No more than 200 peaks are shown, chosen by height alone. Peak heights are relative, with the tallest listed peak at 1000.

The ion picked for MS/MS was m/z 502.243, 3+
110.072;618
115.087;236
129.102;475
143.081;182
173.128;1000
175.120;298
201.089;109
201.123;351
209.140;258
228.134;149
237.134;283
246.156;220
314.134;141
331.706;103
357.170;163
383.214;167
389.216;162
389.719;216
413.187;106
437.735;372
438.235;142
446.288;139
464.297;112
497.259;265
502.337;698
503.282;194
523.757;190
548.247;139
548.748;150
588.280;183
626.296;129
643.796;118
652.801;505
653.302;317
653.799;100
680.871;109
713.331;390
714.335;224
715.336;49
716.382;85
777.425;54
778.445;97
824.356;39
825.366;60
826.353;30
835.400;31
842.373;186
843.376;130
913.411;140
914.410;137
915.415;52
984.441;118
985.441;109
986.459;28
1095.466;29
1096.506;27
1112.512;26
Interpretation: SIEEGDGAFGRNPR (confidence 90%)
Modifications: none; Share of listed intensity explained: 32%; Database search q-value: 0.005; Order not shown by the fragments: S1-I2, G5-D6, G7-P13
What each peak is: 175.120 (y1), 437.735 (y8^2), 523.757 (y10^2), 588.280 (y11^2), 652.801 (y12^2), 201.123 (b2), 643.796 (y12-H2O^2), 173.128 (a2), 438.235 (y8^2 13C), 653.302 (y12^2 13C), 653.799 (y12^2 13C2)
Further peaks fit a co-eluting peptide: HVKVPTDIQAAESENHAR [z=4] - 237.134 (b2), 246.156 (y2), 383.214 (y3), 464.297 (b4), 497.259 (y4), 626.296 (y5), 713.331 (y6), 777.425 (b7), 842.373 (y7), 913.411 (y8), 984.441 (y9), 1112.512 (y10)

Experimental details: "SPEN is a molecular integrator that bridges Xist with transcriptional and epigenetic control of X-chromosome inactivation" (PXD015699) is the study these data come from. The origin of the sample is Mus musculus. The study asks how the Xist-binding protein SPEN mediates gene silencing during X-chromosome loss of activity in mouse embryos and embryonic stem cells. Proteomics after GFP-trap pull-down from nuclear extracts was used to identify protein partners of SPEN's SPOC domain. Conditions of this sample: material: nuclear extract; extract: GFP-trap immunoprecipitate. The peptides come from proteins digested with trypsin. Run on Q Exactive HF-X, fragmented with HCD.